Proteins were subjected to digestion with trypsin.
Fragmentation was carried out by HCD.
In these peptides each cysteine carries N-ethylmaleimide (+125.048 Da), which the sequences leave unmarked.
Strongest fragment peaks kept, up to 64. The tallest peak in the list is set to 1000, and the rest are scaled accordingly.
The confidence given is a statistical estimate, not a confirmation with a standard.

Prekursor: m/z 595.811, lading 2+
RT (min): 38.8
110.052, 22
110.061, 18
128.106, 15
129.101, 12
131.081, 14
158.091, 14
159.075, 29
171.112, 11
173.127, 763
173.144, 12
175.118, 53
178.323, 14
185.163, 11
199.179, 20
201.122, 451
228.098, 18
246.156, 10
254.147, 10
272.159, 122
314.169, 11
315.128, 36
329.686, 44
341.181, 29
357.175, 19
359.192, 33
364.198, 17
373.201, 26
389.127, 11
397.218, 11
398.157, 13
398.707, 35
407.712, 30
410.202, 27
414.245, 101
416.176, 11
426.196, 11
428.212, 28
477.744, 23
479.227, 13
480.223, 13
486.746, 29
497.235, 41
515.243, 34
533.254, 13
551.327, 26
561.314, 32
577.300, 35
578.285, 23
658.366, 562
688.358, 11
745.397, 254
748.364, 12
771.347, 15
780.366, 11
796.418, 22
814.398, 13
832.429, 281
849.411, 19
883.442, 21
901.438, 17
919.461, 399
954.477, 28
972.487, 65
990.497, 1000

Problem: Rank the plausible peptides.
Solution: TVASSSPFPAAR
How sure: firm, 99%

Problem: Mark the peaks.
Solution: 175.118 [y1] | 246.156 [y2] | 414.245 [y4] | 561.314 [y5] | 658.366 [y6] | 329.686 [y6++] | 745.397 [y7] | 373.201 [y7++] | 832.429 [y8] | 919.461 [y9] | 990.497 [y10] | 201.122 [b2] | 272.159 [b3] | 359.192 [b4] | 533.254 [b6] | 158.091 [y1-NH3] | 397.218 [y4-NH3] | 364.198 [y7-H2O++] | 407.712 [y8-H2O++] | 972.487 [y10-H2O] | 486.746 [y10-H2O++] | 254.147 [b3-H2O] | 341.181 [b4-H2O] | 428.212 [b5-H2O] | 515.243 [b6-H2O] | 173.127 [a2] | 131.081 [AS-CO internal] | 159.075 [AS internal] | 171.112 [VA internal]